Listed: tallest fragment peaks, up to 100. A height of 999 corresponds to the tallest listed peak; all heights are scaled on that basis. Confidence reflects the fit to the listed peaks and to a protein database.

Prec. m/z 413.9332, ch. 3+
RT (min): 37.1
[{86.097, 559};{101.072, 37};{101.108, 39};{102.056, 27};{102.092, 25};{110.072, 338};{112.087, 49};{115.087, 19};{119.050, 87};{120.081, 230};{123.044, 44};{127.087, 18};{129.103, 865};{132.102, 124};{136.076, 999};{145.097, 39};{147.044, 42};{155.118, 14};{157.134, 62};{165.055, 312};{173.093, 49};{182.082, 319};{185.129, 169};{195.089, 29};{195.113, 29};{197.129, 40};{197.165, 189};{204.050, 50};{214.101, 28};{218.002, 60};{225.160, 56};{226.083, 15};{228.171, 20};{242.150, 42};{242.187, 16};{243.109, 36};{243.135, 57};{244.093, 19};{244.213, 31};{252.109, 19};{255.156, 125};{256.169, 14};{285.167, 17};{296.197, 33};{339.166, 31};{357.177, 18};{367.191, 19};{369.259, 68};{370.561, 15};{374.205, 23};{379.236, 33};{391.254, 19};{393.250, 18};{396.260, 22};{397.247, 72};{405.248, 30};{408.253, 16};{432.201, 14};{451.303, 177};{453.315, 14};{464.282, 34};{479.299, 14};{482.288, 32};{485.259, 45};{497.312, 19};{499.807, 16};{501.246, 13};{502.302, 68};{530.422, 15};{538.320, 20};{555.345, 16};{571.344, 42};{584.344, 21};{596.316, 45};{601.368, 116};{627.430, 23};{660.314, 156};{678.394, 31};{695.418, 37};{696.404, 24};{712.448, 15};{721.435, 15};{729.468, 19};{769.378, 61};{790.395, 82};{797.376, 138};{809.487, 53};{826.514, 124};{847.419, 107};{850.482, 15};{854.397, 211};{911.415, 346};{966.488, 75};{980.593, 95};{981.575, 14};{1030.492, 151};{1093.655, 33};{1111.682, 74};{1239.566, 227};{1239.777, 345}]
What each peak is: Imm-L/I at 86.097, precursor at 1239.777, y(1) at 132.102, y(7) at 826.514, y(5) at 601.368, y(9)-H2O at 980.593, y(10) at 1111.682, b(4)-NH3 at 397.247, y(4) at 502.302, y(2)-NH3 at 243.135, b(2)-NH3 at 225.160, y(7)-NH3 at 809.487, y(2)-H2O at 242.150, a(1) at 101.108, Imm-Q at 101.072, y(8)^2 at 464.282, y(10)-H2O at 1093.655, b(3)-NH3 at 296.197, y(7)-NH3^2 at 405.248, y(3) at 374.205, b(4)-H2O at 396.260, y(5)-NH3 at 584.344, y(6) at 729.468, y(3)-NH3 at 357.177, y(9)^2 at 499.807, b(2) at 242.187, precursor-NH3^3 at 408.253, y(6)-NH3 at 712.448, b(5)^2 at 256.169, y(9)-NH3 at 981.575
Best hit: KIATPKVKNQL (99%)
Formula: C56H102N16O15; Precursor error: +5.4 ppm; Share of listed intensity explained: 24%; Bonds covered: 9 of 10; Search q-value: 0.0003; From protein: Glutathione S-transferase kappa 1 (GSTK1, Q9Y2Q3); Protein's organism: Homo sapiens
Likely also present: RQM(+15.99)VEHGGFY/3 at m/z 413.86, with y(1) at 182.082, b(2) at 285.167, b(3) at 432.201, b(5) at 660.314, b(6) at 797.376, b(7) at 854.397, b(8) at 911.415

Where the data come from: In terms of species, the sample is from Homo sapiens. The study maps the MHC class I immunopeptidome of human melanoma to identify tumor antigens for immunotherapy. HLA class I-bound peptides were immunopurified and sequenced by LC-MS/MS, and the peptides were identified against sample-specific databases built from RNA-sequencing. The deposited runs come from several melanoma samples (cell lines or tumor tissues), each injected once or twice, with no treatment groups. Sample details: extract: MHC class I immunoprecipitated peptides. These are peptides measured without any protease digest. Mass spectrometer: orbitrap.